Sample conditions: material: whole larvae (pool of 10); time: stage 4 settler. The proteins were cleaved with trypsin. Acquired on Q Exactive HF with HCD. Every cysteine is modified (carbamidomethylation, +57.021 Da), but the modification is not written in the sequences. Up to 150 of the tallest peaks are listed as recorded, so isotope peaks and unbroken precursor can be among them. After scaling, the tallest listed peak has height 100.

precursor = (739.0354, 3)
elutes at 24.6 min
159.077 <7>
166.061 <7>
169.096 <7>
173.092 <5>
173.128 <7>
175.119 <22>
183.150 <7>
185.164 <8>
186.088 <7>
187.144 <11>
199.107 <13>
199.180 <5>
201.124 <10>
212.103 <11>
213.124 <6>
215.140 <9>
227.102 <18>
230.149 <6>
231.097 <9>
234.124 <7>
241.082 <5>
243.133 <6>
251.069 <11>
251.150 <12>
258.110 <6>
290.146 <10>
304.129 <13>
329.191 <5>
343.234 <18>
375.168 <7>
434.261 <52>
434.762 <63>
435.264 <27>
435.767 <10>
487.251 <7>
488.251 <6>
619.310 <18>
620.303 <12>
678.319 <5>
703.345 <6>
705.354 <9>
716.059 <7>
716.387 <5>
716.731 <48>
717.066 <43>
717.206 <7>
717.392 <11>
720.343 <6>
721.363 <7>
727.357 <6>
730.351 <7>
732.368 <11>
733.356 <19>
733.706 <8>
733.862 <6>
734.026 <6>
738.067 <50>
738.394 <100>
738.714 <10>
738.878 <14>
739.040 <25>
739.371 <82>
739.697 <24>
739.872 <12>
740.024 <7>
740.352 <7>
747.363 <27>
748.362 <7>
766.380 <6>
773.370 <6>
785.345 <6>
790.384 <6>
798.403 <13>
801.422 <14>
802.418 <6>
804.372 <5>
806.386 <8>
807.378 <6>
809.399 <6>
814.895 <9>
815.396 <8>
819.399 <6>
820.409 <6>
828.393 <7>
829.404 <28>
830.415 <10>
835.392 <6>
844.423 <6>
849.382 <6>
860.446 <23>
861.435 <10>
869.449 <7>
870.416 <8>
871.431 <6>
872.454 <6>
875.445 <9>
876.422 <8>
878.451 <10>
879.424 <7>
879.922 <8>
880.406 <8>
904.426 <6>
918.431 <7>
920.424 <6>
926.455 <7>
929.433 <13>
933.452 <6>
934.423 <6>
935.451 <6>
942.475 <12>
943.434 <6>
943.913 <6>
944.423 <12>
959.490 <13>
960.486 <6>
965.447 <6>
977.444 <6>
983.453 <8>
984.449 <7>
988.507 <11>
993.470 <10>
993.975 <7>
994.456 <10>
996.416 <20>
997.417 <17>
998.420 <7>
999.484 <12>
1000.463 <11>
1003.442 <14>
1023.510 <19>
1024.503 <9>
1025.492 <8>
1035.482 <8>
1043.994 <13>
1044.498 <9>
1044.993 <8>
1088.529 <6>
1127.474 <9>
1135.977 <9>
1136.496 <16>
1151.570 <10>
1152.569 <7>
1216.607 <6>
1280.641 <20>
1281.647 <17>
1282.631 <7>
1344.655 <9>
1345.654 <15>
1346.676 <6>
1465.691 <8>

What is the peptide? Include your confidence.
KTEVEYGKEQYLQSIEDR
Conf.: 99%

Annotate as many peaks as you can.
175.119 (y1+), 213.124 (b2-NH3+), 230.149 (b2+), 290.146 (y2+), 619.310 (y5+), 678.319 (b11++), 732.368 (b6-H2O+), 733.356 (y12++), 733.862 (y12++ 13C), 747.363 (y6+), 748.362 (y6+ 13C), 790.384 (b13-NH3++), 806.386 (y13-NH3++), 807.378 (b7+), 814.895 (y13++), 815.396 (y13++ 13C), 860.446 (y7+), 870.416 (y14-H2O++), 879.424 (y14++), 879.922 (y14++ 13C), 920.424 (y15-NH3++), 993.470 (y16++), 993.975 (y16++ 13C), 1023.510 (y8+), 1035.482 (y17-NH3++), 1043.994 (y17++), 1044.498 (y17++ 13C), 1044.993 (y17++ 13C2), 1151.570 (y9+), 1152.569 (y9+ 13C)

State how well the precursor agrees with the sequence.
Calculated m/z: 739.0341; error: +1.8 ppm.

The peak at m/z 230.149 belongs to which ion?
m/z 230.149 is labelled b2+, which refers to the first 2 residues (KT), charge 1+.

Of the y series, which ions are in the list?
y1, y2, y5, y6, y7, y8, y9, y12, y13, y14, y16 and y17.

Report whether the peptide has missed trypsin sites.
2 in total, after K1 and K8.